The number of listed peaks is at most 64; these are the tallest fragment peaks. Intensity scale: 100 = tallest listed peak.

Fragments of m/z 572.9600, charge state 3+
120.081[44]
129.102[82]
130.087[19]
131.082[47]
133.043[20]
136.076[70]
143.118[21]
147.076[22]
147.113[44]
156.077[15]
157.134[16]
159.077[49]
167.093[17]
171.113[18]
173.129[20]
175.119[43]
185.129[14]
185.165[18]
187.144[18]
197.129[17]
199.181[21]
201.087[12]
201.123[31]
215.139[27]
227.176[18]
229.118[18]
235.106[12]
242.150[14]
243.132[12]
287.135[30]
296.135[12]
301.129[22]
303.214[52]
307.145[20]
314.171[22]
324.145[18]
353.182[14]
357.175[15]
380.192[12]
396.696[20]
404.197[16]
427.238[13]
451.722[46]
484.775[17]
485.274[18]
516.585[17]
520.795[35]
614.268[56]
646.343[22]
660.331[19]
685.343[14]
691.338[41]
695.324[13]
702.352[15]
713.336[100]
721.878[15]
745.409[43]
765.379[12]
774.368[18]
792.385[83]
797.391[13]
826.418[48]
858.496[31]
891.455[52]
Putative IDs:
* H[Carbamidomethyl]TFGNVLVTGTDDKR: 50%
* [Carbamidomethyl]-HTFGNVLVTGTDDKR: 20%
Annotation under the best match: 713.336 b6 | 792.385 y7 | 614.268 b5 | 891.455 y8 | 303.214 y2 | 826.418 b7 | 120.081 imm(F) | 175.119 y1 | 691.338 y6 | 396.696 y7^2 | 774.368 y7-H2O | 167.093 a1 | 357.175 b6^2 | 685.343 a6 | 695.324 b6-H2O | 296.135 b2

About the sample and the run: The material is from Giardia lamblia ATCC 50803. Digest: trypsin. The measurements used Q Exactive Plus as the mass spectrometer and HCD for fragmentation.